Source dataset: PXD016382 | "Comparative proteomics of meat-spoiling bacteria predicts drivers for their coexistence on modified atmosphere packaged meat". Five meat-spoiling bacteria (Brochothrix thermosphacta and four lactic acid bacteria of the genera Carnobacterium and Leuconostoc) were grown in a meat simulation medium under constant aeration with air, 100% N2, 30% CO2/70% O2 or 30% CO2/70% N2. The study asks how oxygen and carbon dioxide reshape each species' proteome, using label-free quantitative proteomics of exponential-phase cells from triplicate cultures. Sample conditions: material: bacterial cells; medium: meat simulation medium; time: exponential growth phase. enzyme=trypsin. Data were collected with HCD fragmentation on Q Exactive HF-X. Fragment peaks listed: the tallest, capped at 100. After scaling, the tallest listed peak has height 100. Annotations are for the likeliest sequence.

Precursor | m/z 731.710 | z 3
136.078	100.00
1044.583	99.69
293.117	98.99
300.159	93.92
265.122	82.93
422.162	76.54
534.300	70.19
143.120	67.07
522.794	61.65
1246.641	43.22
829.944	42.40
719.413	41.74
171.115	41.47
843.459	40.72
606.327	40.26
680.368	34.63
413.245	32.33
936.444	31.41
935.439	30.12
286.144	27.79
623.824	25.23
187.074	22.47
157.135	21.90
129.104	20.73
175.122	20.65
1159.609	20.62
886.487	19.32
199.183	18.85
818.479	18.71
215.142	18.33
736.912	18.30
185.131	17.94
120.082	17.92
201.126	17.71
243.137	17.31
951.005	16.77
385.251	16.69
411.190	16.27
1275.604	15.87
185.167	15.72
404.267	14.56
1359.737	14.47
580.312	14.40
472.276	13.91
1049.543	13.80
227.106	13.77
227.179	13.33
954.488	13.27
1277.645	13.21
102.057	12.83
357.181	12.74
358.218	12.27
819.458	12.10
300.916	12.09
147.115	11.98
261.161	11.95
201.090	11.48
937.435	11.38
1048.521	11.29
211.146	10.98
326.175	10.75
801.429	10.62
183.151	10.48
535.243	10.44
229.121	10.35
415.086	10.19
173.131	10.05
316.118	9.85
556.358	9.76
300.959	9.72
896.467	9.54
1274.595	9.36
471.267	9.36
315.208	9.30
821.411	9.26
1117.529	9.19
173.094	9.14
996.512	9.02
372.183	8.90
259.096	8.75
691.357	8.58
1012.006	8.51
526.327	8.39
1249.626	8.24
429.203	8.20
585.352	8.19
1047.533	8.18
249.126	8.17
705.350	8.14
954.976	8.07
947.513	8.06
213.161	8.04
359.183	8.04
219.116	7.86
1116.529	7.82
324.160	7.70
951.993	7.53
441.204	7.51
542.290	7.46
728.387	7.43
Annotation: [(175.12, "y1"), (404.27, "y3"), (606.33, "y5"), (719.41, "y6"), (818.48, "y7"), (1044.58, "y9"), (522.79, "y9++"), (1159.61, "y10"), (580.31, "y10++"), (1246.64, "y11"), (623.82, "y11++"), (1359.74, "y12"), (680.37, "y12++"), (736.91, "y13++"), (801.43, "y14++"), (829.94, "y15++"), (886.49, "y16++"), (951.01, "y17++"), (293.12, "b2"), (422.16, "b3"), (535.24, "b4"), (265.12, "a2"), (173.13, "internal LS-CO"), (185.17, "internal VI-CO"), (187.07, "internal GE"), (199.18, "internal LL-CO"), (201.13, "internal LS"), (213.16, "internal VI"), (215.14, "internal EL-CO"), (227.11, "internal PE"), (227.18, "internal LL"), (229.12, "internal EV"), (243.14, "internal EL"), (259.10, "internal EE"), (300.16, "internal ELG"), (326.18, "internal PEV"), (372.18, "internal EEL"), (413.25, "internal LGEL"), (429.20, "internal EELG"), (441.20, "internal DPEV"), (102.06, "imm(E)"), (136.08, "imm(Y)")]
Proposed sequence: YEELGELLSDPEVISDTKR
Reliability: near certain, 99%
Modified residues: none | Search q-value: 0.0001 | Measured neutral mass: 2192.108 Da | Stretches of unproven order: Y1-E2, P11-E12, S15-D16, T17-K18
Probably mixed in: GLDAEIFAVSASEADTHLESK (3+, m/z 730.70): y1 147.12, b2 171.12, b3 286.14, b4 357.18, y10 1116.53, y12 1274.60